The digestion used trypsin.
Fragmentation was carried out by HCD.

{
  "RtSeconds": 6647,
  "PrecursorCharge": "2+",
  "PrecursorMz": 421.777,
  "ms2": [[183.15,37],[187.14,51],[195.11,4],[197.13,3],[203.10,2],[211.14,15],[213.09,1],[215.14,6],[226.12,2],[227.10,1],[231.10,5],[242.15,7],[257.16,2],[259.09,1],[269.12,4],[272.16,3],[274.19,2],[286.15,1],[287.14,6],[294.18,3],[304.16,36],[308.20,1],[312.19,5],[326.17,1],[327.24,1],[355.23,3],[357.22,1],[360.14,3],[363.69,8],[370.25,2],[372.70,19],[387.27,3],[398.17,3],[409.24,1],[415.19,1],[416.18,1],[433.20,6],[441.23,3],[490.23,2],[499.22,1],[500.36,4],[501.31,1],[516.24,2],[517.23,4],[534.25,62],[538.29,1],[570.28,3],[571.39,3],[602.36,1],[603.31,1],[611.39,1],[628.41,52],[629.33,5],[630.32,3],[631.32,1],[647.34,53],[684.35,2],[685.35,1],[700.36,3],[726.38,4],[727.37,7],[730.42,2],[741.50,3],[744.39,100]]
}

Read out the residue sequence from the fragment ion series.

A precursor at m/z 421.777 with charge 2+ means a neutral mass of 841.539 Da.

Series: y; read from: C-terminus; start: water plus a proton (19.018):
y2 274.19: +255.17 = a gap that fits R + V (order open)
y3 387.27: +113.08 = L/I
y4 500.36: +113.09 = L/I
y5 571.39: +71.03 = A
y6 628.41: +57.02 = G
y7 741.50: +113.09 = L/I
From the last y ion to the whole peptide (MH+): 101.05 = T

Reading the b ions from the N-terminus, with a proton (1.007) as the start:
b2 215.14: +214.13 = a gap that fits L/I + T (order open)
b3 272.16: +57.02 = G

These singly charged ions give only part of the sequence: TLGALL[255.17]. L = Leu or Ile.

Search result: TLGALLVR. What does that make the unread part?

- VR: calculated 255.170, observed 255.17
The whole peptide comes to 841.539 Da, against 841.539 measured.

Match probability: 0.99
Interpreted peaks:
y(6)	628.41
a(2)	187.14
internal LGA	242.15
b(2)	215.14
y(4)	500.36
y(5)	571.39
y(3)	387.27
b(3)	272.16
y(7)	741.50
b(2)-H2O	197.13
internal LGAL	355.23
y(2)-NH3	257.16
y(3)-NH3	370.25
y(2)	274.19
y(6)-NH3	611.39